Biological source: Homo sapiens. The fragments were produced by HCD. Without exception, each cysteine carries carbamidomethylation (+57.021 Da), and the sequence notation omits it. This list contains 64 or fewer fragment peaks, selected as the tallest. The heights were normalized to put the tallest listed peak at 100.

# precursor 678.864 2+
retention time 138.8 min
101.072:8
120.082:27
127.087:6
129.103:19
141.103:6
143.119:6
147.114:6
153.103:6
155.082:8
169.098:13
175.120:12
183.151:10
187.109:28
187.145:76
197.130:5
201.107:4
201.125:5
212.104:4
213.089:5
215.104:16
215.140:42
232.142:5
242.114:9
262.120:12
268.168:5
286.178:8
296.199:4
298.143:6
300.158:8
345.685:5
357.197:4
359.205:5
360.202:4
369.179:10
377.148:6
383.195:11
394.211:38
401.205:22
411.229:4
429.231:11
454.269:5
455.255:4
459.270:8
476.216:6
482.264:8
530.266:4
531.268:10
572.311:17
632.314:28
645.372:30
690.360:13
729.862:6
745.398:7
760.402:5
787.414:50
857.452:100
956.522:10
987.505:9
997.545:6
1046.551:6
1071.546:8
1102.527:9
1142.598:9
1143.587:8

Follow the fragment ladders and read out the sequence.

In neutral form, the 2+ precursor at m/z 678.864 has a mass of 1355.713 Da.

y-ion ladder, read starting at the C-terminus, from H2O plus a proton (19.018):
y1 175.120: +156.102 = R
y2 232.142: +57.022 = G
y3 360.202: +128.060 = Q
y4 459.270: +99.068 = V
y6 645.372: +186.102 = perhaps S + V (order unknown)
y7 760.402: +115.030 = D
y8 857.452: +97.050 = P
y9 956.522: +99.070 = V
y10 1071.546: +115.024 = D
y11 1142.598: +71.052 = A
Last y ion to MH+: 214.12 = perhaps L/I + T (order unknown)

b series from the N-terminal end, starting value H+ (1.007):
b2 215.140: +214.133 = perhaps L/I + T (order unknown)
b3 286.178: +71.038 = A
b4 401.205: +115.027 = D

These steps get as far as [gap 214.133]ADVPD[gap 186.102]VQGR, leaving the gaps open.

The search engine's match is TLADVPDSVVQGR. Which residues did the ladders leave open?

214.133 = TL (calculated 214.132)
186.102 = SV (calculated 186.100)
Whole peptide: calculated 1355.704 Da, measured 1355.713.

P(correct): 0.99
Identified fragments: 175.120 -> y1, 232.142 -> y2, 360.202 -> y3, 459.270 -> y4, 645.372 -> y6, 760.402 -> y7, 857.452 -> y8, 429.231 -> y8(2+), 956.522 -> y9, 1071.546 -> y10, 1142.598 -> y11, 215.140 -> b2, 286.178 -> b3, 401.205 -> b4, 197.130 -> b2-H2O, 268.168 -> b3-H2O, 383.195 -> b4-H2O, 482.264 -> b5-H2O, 187.145 -> a2, 169.098 -> int. SV-H2O, 187.109 -> int. SV, 213.089 -> int. PD, 215.104 -> int. DV, 300.158 -> int. LAD, 101.072 -> imm. Q